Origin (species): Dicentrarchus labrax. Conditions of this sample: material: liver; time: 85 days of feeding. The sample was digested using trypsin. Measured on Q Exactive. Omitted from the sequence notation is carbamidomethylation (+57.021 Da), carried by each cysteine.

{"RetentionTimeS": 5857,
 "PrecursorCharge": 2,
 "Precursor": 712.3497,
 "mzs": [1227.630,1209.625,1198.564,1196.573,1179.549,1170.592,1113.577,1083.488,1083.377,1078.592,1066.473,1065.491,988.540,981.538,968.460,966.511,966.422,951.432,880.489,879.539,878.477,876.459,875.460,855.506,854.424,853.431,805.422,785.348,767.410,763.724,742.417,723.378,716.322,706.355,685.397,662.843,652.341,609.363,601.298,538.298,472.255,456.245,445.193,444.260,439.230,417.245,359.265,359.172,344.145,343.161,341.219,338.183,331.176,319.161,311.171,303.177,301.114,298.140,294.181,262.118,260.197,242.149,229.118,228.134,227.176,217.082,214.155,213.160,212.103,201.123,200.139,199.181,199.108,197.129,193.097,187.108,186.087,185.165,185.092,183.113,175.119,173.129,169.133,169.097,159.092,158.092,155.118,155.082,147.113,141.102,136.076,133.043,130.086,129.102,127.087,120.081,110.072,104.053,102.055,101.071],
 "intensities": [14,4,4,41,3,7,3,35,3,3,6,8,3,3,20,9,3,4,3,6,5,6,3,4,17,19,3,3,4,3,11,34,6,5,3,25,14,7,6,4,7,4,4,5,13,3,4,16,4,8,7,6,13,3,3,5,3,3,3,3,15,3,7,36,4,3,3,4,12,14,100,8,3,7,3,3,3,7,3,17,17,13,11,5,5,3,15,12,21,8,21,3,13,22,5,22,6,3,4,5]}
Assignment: NILDNMANVTYR
Confidence in the match: 0.90
Mods: none | Formula: C60H98N18O20S | Mass error: -5.4 ppm | Backbone bonds with an ion: 10 of 11 | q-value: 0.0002 | Protein match: Pre-mRNA-processing factor 40 homolog A (prpf40a, A0A8C4DKJ6) | Protein positions: 453-464 | Residues whose order the peaks leave open: N1-I2
Assigned peaks:
| m/z | ion |
|---|---|
| 175.119 | y1 +R |
| 338.183 | y2 +Y |
| 439.230 | y3 +T |
| 538.298 | y4 +V |
| 652.341 | y5 +N |
| 723.378 | y6 +A |
| 854.424 | y7 +M |
| 968.460 | y8 +N |
| 1083.488 | y9 +D |
| 1196.573 | y10 +L |
| 228.134 | b2 +NI |
| 341.219 | b3 +L |
| 456.245 | b4 +D |
| 158.092 | y1-NH3 |
| 706.355 | y6-NH3 |
| 951.432 | y8-NH3 |
| 1179.549 | y10-NH3 |
| 200.139 | a2 |
| 173.129 | int. VT-CO |
| 183.113 | int. VT-H2O |
| 186.087 | int. AN |
| 199.181 | int. IL-CO |
| 201.123 | int. VT |
| 227.176 | int. IL |
| 229.118 | int. LD |
| 343.161 | int. LDN |
| 104.053 | imm M |
| 136.076 | imm Y |